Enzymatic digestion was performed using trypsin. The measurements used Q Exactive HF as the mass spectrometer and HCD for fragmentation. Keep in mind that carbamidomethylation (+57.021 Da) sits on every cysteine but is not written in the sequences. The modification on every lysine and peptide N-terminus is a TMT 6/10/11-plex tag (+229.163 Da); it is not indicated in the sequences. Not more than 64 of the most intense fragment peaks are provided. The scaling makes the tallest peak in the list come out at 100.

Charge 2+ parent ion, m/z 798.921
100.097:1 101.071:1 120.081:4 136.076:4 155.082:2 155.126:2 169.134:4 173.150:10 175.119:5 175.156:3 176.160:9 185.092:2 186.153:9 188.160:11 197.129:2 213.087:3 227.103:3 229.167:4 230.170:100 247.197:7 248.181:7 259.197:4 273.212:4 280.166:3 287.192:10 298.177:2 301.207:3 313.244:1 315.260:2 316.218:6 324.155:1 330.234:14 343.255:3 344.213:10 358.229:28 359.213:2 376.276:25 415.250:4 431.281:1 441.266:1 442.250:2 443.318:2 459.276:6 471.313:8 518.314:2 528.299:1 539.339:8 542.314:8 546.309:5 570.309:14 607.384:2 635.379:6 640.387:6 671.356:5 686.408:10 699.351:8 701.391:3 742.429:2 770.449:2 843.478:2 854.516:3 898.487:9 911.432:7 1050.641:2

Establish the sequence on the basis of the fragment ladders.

Precursor neutral mass is 1595.827 Da (m/z 798.921, charge state 2+).

y-ion ladder, read starting at the C-terminus, from H2O plus a proton (19.018):
y1 376.276: +357.258 = K(+229.16)
y2 539.339: +163.063 = Y
y3 686.408: +147.069 = F
y5 898.487: +212.079 = a gap (could be D + P, in either order)
From: last y ion; to: whole peptide (MH+); difference: 698.35 = unidentified residues

b fragments, read from the N-terminus, starting with one proton (1.007):
b1 287.192: +286.185 = G with the terminal +229.16
b2 344.213: +57.021 = G
b3 441.266: +97.053 = P
b4 570.309: +129.043 = E
b5 699.351: +129.042 = E
b7 911.432: +212.081 = a gap (could be D + P, in either order)
MH+ - H2O - last b ion: 667.39 = unidentified residues

What the steps support is GGPEE[gap 212.081]FYK; they leave the rest open.

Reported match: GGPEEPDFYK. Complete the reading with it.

212.081 Da is PD, whose residues add up to 212.080.
Whole peptide: calculated 1595.824 Da, measured 1595.827.

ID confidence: 99%
Peak identities: 376.28 = y1; 539.34 = y2; 686.41 = y3; 898.49 = y5; 287.19 = b1; 344.21 = b2; 441.27 = b3; 570.31 = b4; 699.35 = b5; 911.43 = b7; 259.20 = a1; 316.22 = a2; 542.31 = a4; 671.36 = a5; 120.08 = immonium F; 136.08 = immonium Y; 230.17 = tag ion
Probable second peptide in the scan: QTSPVTITYK, charge 2, m/z 798.48; its peaks: 459.28 = b2; 546.31 = b3; 640.39 = y3; 742.43 = b5; 843.48 = b6; 854.52 = y5; 1050.64 = y7